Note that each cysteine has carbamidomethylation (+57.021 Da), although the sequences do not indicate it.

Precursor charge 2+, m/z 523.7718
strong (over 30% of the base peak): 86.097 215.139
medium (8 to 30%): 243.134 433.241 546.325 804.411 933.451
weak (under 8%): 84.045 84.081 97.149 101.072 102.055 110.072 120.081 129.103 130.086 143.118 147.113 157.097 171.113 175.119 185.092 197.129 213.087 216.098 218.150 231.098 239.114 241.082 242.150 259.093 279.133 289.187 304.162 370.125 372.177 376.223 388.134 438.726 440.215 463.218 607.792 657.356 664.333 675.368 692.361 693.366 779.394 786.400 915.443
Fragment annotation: y1 +K at 147.11, y2 +A at 218.15, y3 +A at 289.19, y4 +S at 376.22, y5 +G at 433.24, y6 +L at 546.33, y7 +E at 675.37, y8 +E at 804.41, y9 +E at 933.45, b2 +IE at 243.13, b3 +E at 372.18, y1-H2O at 129.10, y1-NH3 at 130.09, y7-H2O at 657.36, y8-H2O at 786.40, y9-H2O at 915.44, a2 at 215.14, int LG-CO at 143.12, int LG at 171.11, int GSA at 216.10, int EE-CO at 231.10, int EE-H2O at 241.08, int EE at 259.09, int EEE-H2O at 370.13, int EEE at 388.13, imm E-H2O at 84.05, imm K-NH3 at 84.08, imm L/I at 86.10, imm E at 102.06
Shortlist:
  IEEELGSAAK, 99%
Molecular formula: C44H75N11O18
Error: -0.1 ppm
Matched intensity: 86%
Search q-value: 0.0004
Measured neutral mass: 1045.529 Da

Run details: enzyme=trypsin. Instrument used: Q Exactive HF.